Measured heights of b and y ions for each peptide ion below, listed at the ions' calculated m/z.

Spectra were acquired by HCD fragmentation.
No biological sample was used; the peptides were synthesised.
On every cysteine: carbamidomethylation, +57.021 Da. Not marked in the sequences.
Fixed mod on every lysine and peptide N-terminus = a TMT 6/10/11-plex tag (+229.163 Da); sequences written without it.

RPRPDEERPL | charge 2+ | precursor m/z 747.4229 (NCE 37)
229.15 250 y2
385.26 250 y3
386.27 509 b1
426.26 240 b5++
514.30 559 y4
555.30 150 b7++
633.35 909 b8++
639.43 80 b3
643.34 999 y5
681.88 290 b9++
851.50 689 b5
855.42 210 y7
980.55 120 b6
1108.57 260 y9
1109.59 240 b7

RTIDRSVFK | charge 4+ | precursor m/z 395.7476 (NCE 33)
193.64 131 b1++
244.16 53 b2++
262.18 105 y2++
291.18 263 b5+++
320.19 79 b6+++
353.22 26 b7+++
358.22 289 b4++
376.28 999 y1
402.24 53 b8+++
433.28 210 y5++
436.27 53 b5++
490.79 210 y6++
523.34 683 y2
547.33 131 y7++
597.86 105 y8++
602.85 26 b8++
622.41 79 y3
709.44 53 y4

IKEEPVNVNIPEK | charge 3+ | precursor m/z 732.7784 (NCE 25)
301.69 140 y3++
358.23 20 y4++
376.28 50 y1
415.28 30 b3++
479.80 140 b4++
505.32 30 y2
528.33 20 b5++
577.86 130 b6++
602.37 999 y3
619.87 10 y9++
634.88 270 b7++
684.42 370 b8++
715.46 90 y4
741.44 899 b9++
797.98 909 b10++
829.50 170 y5
911.03 10 b12++
927.54 20 y12++
928.57 30 y6
958.60 40 b4
1042.61 40 y7
1154.72 20 b6
1238.73 30 y9
1268.76 20 b7
1367.83 20 b8
1481.87 20 b9
1594.96 30 b10

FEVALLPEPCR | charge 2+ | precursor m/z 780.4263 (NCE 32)
175.12 609 y1
335.15 20 y2
377.24 330 b1
432.20 999 y3
506.28 589 b2
561.24 10 y4
605.35 380 b3
658.30 460 y5
676.39 549 b4
789.47 899 b5
884.47 200 y7
902.55 869 b6
955.50 360 y8
999.61 20 b7
1054.57 290 y9
1128.65 330 b8
1183.61 280 y10
1385.73 160 b10

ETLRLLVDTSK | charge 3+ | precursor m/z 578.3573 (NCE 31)
282.68 10 y3++
359.21 150 b1
365.23 440 b4++
376.28 230 y1
421.77 70 b5++
460.26 140 b2
463.31 250 y2
478.31 130 b6++
527.84 80 b7++
564.36 719 y3
573.34 100 b3
580.86 10 y8++
585.36 999 b8++